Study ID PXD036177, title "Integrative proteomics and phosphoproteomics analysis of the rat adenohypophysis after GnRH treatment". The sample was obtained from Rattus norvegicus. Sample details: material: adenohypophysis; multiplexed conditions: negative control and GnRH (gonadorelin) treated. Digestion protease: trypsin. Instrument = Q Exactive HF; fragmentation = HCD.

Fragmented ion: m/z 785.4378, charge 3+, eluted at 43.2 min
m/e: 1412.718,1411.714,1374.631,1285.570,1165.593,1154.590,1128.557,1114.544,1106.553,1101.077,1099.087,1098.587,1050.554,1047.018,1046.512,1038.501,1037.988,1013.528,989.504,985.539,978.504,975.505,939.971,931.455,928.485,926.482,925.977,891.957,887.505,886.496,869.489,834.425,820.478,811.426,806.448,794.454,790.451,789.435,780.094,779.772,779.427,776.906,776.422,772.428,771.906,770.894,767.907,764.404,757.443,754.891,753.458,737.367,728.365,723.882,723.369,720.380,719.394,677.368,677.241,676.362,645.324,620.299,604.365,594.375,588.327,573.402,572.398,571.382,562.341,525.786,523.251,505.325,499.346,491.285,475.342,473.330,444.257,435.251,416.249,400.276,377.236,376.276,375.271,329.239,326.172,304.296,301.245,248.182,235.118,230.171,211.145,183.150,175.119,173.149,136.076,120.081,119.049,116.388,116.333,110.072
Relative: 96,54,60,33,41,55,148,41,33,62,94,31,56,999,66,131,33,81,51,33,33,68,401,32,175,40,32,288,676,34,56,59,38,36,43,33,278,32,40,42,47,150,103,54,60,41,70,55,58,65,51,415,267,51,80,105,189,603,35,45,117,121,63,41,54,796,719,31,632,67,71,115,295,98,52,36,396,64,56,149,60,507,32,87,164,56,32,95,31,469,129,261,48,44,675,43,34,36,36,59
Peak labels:
- y1, 376.28
- y2, 475.34
- y3, 572.40
- y5, 806.45
- y11 2+, 719.39
- y12 2+, 767.91
- y13 2+, 811.43
- y15 2+, 928.49
- y17 2+, 1013.53
- b1, 329.24
- b2, 400.28
- b3, 499.35
- b6, 820.48
- b15 2+, 891.96
- y5-NH3, 789.44
- a1, 301.25
- precursor-H2O 3+, 779.43
- precursor-NH3 3+, 779.77
- imm. H, 110.07
- tag ion, 230.17
Proposed sequence: [+229.1629]-VAVPHSPGLC[+57.0215]TSLPDPVK[+229.1629] with a sodium ion in place of a proton (+21.982 Da) (unlocalised) [strong, 90%]
Measured neutral mass: 2353.292 Da